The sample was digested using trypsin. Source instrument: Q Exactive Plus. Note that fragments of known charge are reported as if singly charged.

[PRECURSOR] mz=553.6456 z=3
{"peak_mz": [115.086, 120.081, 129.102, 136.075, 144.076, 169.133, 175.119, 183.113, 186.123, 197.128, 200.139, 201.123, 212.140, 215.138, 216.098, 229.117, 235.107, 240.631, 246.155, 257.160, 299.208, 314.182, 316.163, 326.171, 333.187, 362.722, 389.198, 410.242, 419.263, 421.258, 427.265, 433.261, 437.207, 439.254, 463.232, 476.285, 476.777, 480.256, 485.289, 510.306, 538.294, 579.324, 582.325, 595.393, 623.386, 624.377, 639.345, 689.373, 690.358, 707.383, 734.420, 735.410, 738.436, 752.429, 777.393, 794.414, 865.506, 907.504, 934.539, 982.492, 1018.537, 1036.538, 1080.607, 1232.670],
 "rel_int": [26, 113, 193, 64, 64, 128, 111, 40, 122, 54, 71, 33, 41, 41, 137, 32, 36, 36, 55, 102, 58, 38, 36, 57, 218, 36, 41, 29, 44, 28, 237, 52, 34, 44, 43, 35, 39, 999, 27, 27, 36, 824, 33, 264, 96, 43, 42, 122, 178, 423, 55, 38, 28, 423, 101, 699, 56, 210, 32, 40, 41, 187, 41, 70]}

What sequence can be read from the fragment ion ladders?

The 3+ precursor at m/z 553.6456 corresponds to a neutral mass of 1657.915 Da.

Reading the y ions from the C-terminus, with water plus a proton (19.018) as the start:
y1 175.119: +156.101 = R
y2 246.155: +71.036 = A
y3 333.187: +87.032 = S
y4 480.256: +147.069 = F
y5 579.324: +99.068 = V
y6 707.383: +128.059 = Q
y7 794.414: +87.031 = S
y8 907.504: +113.090 = L/I
y9 1036.538: +129.034 = E
y11 1232.670: +196.132 = a mass that would fit P + V
From the last y ion up to MH+: 426.25 = residues left unassigned

b ladder from the N-terminus, baseline proton = 1.007:
b 299.208: +298.201 = residues left unassigned
b 427.265: +128.057 = Q
b 623.386: +196.121 = a mass that would fit P + V
b 752.429: +129.043 = E
b 865.506: +113.077 = L/I
b 1080.607: +215.101 = a mass that would fit N + T, or Q + S

What the steps support is (298.201 Da)Q(196.121 Da)ELSQVFSAR; they leave the rest open. L = Leu or Ile.

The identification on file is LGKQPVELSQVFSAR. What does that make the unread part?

Gap 298.201 -> LGK (298.200)
Gap 196.121 -> PV (196.121)
Total: 1657.915 Da calculated, 1657.915 Da from the precursor.

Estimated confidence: 99%
Annotation:
| m/z | ion |
|---|---|
| 120.081 | immonium F |
| 169.133 | int PV-CO |
| 175.119 | y1 |
| 183.113 | int LS-H2O |
| 186.123 | int GK |
| 197.128 | int PV |
| 201.123 | int LS |
| 216.098 | int SQ |
| 229.117 | int VE |
| 235.107 | int FS |
| 240.631 | y4(2+) |
| 246.155 | y2 |
| 257.160 | int KQ |
| 299.208 | b3 |
| 314.182 | int GKQ |
| 316.163 | y3-NH3 |
| 326.171 | int PVE |
| 333.187 | y3 |
| 389.198 | y7-NH3(2+) |
| 410.242 | b4-NH3 |
| 427.265 | b4 |
| 433.261 | b8(2+) |
| 439.254 | int PVEL |
| 463.232 | y4-NH3 |
| 476.777 | b9(2+) |
| 480.256 | y4 |
| 579.324 | y5 |
| 595.393 | a6 |
| 623.386 | b6 |
| 689.373 | y6-H2O |
| 690.358 | y6-NH3 |
| 707.383 | y6 |
| 734.420 | b7-H2O |
| 735.410 | b7-NH3 |
| 752.429 | b7 |
| 777.393 | y7-NH3 |
| 794.414 | y7 |
| 865.506 | b8 |
| 907.504 | y8 |
| 934.539 | b9-H2O |
| 1018.537 | y9-H2O |
| 1036.538 | y9 |
| 1080.607 | b10 |
| 1232.670 | y11 |